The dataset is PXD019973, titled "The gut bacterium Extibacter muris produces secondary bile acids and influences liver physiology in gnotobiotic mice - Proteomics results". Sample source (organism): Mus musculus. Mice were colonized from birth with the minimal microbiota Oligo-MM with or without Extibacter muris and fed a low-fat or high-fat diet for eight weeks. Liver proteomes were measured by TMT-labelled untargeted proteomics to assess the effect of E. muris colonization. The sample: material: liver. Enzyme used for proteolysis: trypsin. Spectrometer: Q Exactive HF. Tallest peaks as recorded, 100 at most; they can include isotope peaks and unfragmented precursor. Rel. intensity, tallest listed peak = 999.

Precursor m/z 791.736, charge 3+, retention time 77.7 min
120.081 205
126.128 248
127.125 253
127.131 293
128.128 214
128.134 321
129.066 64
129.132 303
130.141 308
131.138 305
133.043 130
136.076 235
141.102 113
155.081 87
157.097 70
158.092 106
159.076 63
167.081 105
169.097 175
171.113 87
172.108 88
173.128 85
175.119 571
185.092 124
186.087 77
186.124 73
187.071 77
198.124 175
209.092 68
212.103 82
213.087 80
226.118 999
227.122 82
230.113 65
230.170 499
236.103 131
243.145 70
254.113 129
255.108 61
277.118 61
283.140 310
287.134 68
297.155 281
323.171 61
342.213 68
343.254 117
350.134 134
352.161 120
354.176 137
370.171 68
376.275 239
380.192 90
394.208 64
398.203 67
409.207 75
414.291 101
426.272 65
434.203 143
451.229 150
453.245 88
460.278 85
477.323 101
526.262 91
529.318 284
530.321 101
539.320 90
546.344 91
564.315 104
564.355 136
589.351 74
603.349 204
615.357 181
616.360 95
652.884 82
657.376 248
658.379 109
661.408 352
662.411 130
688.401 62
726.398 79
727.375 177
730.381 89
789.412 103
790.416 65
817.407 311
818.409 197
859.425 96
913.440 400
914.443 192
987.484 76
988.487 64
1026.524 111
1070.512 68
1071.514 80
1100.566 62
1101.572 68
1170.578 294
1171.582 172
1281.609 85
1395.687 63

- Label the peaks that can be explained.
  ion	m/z
y(1) +R	175.12
y(3) +FE	451.23
y(3)(2+)	226.12
y(4) +L	564.32
y(5) +Y	727.38
y(7) +GE	913.44
y(8) +L	1026.52
y(10) +GS	1170.58
y(12) +PQ	1395.69
b(2) +VA	171.11
b(5) +GPQ	453.25
y(1)-NH3	158.09
y(2)-NH3	287.13
y(3)-NH3	434.20
y(11)-NH3	1281.61
TGA-H2O internal	212.10
TGA internal	230.11
GPQ internal	283.14
QPA internal	297.16
PQP internal	323.17
GEY internal	350.13
AGPQ internal	354.18
PQGS internal	370.17
GPQP internal	380.19
PQPA internal	394.21
PAQT internal	398.20
PAQTGA internal	526.26
Imm-F	120.08
Imm-Y	136.08
reporter	126.13
reporter	127.13
reporter	127.13
reporter	128.13
reporter	128.13
reporter	129.13
reporter	130.14
reporter	131.14
y(7) M+1	914.44
y(10) M+1	1171.58

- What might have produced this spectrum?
  VAGPQPAQTGAPQGSLGEYLFER
Match probability: 0.99

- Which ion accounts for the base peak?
  m/z 226.118 corresponds to y(3)(2+), i.e. the last 3 residues (FER), charge 2+.